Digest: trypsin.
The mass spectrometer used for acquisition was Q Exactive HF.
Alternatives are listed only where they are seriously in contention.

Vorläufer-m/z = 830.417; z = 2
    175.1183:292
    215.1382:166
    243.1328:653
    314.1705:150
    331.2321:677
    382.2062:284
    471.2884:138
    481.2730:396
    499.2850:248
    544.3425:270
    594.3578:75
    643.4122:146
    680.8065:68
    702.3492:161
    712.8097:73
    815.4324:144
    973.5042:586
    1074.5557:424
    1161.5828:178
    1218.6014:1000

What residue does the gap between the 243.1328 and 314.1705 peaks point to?
The spacing comes out at 71.0377. That corresponds to alanine (A), residue mass 71.0371.

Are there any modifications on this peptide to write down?
No, there is none to report.

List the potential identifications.
LEAQGSTGTLNADNIR
Probability correct: 0.99

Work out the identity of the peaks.
175.1183 = y(1) +R, 702.3492 = y(6), 815.4324 = y(7) +L, 973.5042 = y(9) +GT, 1074.5557 = y(10) +T, 1161.5828 = y(11) +S, 1218.6014 = y(12) +G, 243.1328 = b(2) +LE, 314.1705 = b(3) +A, 215.1382 = a(2)

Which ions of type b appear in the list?
b2 and b3.

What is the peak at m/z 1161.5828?
For m/z 1161.5828, the assignment is y(11): the last 11 residues (STGTLNADNIR), charge 1+.

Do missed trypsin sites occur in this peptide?
No missed cleavages.